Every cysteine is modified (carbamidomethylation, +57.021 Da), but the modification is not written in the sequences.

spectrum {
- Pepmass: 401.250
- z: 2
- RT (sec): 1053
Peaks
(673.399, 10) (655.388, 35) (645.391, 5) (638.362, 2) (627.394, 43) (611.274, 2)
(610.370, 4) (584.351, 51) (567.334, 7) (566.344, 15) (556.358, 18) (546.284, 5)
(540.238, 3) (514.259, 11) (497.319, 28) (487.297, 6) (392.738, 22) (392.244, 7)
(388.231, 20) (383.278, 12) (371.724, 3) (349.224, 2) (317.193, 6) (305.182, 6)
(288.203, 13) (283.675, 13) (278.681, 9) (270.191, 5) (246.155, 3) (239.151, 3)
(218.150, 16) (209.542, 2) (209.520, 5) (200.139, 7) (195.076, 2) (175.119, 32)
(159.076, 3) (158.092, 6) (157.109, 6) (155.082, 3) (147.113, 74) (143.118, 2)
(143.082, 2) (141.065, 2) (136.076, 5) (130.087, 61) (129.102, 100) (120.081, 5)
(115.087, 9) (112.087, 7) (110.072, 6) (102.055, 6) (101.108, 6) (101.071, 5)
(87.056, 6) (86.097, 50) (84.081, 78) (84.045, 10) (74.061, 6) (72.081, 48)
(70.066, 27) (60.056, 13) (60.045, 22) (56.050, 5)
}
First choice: RLLNSAK
Estimated confidence: 0.99
Could also be: none found
Molecular formula: C34H64N12O10
Theoretical neutral mass: 800.4868 Da
Explained intensity: 69%
Bonds covered: 6 of 6
Residues whose order the peaks leave open: none
Labelled peaks: y1-H2O (129.102); imm(K-NH3) (84.081); y1 (147.113); y1-NH3 (130.087); b5 (584.351); imm(L/I) (86.097); a6 (627.394); b6 (655.388); b4 (497.319); p-NH3++ (392.738); imm(S) (60.045); a5 (556.358); y2 (218.150); b5-H2O (566.344); b5-H2O++ (283.675); b3 (383.278); p-H2O++ (392.244); imm(R-NH3) (112.087); y2-H2O (200.139); imm(K) (101.108); imm(N) (87.056); y3 (305.182); b2 (270.191); y6 (645.391); internal SA (159.076); b6-NH3 (638.362); internal SA-H2O (141.065)

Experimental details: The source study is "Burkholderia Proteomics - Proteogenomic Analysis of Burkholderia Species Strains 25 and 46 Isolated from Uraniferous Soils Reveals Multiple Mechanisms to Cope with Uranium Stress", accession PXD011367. This sample is of Burkholderia sp. H5.7(2011) origin. The digest was prepared with trypsin. The measurements were made on Q Exactive.